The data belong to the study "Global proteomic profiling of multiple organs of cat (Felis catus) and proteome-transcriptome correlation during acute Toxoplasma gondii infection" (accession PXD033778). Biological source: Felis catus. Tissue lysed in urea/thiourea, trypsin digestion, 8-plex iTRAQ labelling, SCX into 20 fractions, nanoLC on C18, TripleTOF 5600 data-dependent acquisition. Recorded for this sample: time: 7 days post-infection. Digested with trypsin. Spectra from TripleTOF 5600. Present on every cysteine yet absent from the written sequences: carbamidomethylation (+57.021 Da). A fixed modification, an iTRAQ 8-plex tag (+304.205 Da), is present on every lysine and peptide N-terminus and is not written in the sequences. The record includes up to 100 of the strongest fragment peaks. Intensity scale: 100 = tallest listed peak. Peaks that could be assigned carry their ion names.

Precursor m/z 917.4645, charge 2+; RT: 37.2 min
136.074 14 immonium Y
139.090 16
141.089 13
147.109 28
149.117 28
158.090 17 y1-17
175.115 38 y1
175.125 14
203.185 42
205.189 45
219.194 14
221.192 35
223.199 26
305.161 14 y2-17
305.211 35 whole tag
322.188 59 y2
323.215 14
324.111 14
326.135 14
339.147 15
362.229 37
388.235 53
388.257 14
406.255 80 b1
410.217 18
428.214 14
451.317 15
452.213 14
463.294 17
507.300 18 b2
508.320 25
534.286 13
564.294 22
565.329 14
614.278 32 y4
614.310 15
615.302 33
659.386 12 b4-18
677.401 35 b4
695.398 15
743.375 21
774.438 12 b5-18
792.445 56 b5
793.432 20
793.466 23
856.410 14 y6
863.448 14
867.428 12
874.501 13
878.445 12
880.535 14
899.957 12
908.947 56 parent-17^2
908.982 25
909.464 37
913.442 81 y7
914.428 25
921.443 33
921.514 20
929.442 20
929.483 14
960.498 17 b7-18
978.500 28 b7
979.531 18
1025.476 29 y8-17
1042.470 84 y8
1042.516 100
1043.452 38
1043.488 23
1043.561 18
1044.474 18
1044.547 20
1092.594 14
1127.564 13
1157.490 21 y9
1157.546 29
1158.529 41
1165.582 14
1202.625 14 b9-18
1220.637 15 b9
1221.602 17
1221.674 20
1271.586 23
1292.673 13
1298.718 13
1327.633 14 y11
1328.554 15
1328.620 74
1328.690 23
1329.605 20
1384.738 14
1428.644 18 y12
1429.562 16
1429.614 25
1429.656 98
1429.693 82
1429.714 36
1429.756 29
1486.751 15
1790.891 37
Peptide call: TTGLDEGIEYEFR
Confidence: 0.50
Alternatives: TTGLDEGLEYEFR (0.50)
The I/L forms fit the peaks equally well.
Precursor neutral mass: 1832.914 Da